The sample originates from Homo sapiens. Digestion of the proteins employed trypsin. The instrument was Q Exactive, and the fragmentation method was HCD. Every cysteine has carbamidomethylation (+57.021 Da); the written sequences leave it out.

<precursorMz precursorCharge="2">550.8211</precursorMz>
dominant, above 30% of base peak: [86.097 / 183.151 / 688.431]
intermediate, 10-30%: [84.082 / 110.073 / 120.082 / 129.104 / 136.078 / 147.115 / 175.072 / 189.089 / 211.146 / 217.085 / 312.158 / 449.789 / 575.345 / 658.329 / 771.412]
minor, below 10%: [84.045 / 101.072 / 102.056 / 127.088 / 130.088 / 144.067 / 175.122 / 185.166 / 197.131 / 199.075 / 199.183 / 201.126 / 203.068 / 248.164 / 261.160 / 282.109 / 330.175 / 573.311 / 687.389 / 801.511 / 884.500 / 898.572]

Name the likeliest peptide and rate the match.
DSPIIVDITK
Reliability: 0.99
Could also be: nothing close

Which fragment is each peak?
- imm. K-NH3, 84.082
- imm. L/I, 86.097
- y1-H2O, 129.104
- y1-NH3, 130.088
- y1, 147.115
- a2, 175.072
- internal PI-CO, 183.151
- b2, 203.068
- internal PI, 211.146
- y2, 248.164
- b3-H2O, 282.109
- y8^2+, 449.789
- y5, 575.345
- y6, 688.431
- y7, 801.511
- y8, 898.572